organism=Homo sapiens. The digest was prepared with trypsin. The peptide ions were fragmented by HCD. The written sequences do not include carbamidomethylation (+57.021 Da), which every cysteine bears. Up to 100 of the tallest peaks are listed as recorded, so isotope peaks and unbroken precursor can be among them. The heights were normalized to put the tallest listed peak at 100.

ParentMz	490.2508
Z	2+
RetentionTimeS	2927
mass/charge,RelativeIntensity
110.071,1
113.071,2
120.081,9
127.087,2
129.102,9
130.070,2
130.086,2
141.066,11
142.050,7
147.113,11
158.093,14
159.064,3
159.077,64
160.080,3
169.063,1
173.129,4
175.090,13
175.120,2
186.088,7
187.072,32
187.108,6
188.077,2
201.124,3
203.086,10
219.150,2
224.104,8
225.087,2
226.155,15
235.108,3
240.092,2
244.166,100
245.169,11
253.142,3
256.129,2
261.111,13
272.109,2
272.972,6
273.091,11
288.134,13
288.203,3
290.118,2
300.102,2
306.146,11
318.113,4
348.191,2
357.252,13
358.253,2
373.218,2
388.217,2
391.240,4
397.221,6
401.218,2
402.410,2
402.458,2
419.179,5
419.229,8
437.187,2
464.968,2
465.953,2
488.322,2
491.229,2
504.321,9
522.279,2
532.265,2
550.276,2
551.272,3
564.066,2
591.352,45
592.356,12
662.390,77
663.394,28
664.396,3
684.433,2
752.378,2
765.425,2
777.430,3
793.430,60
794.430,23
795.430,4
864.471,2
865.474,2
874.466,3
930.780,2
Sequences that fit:
1. N(deam)AMASFLPK [very high]
PTMs: deamidation on N1 | Share of listed intensity explained: 78% | Cleavages seen: 8 of 8 | From protein: ATPase PAAT (PAAT, Q9H8K7) | Order not fixed by the main ion series: none
Identified fragments: 244.166 = y2 | 662.390 = y6 | 159.077 = a2 | 793.430 = y7 | 591.352 = y5 | 187.072 = b2 | 663.394 = y6 iso1 | 794.430 = y7 iso1 | 226.155 = y2-H2O | 357.252 = y3 | 288.134 = internal-ASF-H2O | 175.090 = internal-AM-CO | 592.356 = y5 iso1 | 245.169 = y2 iso1 | 306.146 = internal-ASF | 147.113 = y1 | 203.086 = internal-AM | 504.321 = y4 | 120.081 = imm(F) | 129.102 = y1-H2O | 419.229 = internal-ASFL | 397.221 = y7²⁺ | 795.430 = y7 iso2 | 318.113 = b3 | 160.080 = a2 iso1 | 664.396 = y6 iso2 | 235.108 = internal-SF | 358.253 = y3 iso1 | 437.187 = internal-MASF | 388.217 = y7-H2O²⁺ | 300.102 = b3-H2O | 864.471 = y8 | 290.118 = a3 | 130.086 = y1-NH3 | 188.077 = b2 iso1 | 348.191 = internal-SFL | 169.063 = b2-H2O